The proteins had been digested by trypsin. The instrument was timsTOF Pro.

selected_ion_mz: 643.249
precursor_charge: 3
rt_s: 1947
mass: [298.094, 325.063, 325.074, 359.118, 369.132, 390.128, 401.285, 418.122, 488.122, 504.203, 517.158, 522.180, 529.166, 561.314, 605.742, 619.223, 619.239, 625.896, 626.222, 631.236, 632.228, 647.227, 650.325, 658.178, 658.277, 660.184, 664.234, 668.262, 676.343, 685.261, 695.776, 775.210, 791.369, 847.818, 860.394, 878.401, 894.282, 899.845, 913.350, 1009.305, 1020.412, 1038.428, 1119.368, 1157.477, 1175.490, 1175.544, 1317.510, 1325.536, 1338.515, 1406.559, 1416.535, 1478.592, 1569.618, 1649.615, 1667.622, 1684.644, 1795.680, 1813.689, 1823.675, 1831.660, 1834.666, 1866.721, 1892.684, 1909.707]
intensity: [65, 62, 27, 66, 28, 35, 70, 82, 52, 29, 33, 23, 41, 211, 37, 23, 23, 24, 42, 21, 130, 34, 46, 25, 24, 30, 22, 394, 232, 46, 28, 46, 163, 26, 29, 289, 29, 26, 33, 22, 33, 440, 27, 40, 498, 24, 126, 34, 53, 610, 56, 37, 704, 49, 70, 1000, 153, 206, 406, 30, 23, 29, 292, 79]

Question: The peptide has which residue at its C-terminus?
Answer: Arginine, i.e. R.

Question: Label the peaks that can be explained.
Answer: y3 +LLR 401.285; y4 +C[+57.0215] 561.314; y5 +D 676.343; y6 +D 791.369; y7 +S 878.401; y8 +C[+57.0215] 1038.428; y9 +H 1175.490; y10++ +C[+57.0215] 668.262; y11 +A 1406.559; y12 +Y 1569.618; y13 +D 1684.644; y14 +E 1813.689; b3 +NED 359.118; b4 +Y 522.180; y7-H2O 860.394; y8-H2O 1020.412; y9-H2O 1157.477; y10-H2O 1317.510; y13-NH3 1667.622; y14-H2O 1795.680; b8-NH3++ 517.158; b9-H2O 1119.368; int. C[+57.0215]H 298.094; int. AC[+57.0215]H 369.132; int. AC[+57.0215]HC[+57.0215] 529.166

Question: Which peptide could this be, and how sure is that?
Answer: NEDYAC[+57.0215]HC[+57.0215]SDDC[+57.0215]LLR (99%)

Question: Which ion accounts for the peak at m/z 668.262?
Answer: m/z: 668.262 | Ion: y10++ | Description: the last 10 residues (CHCSDDCLLR), charge 2+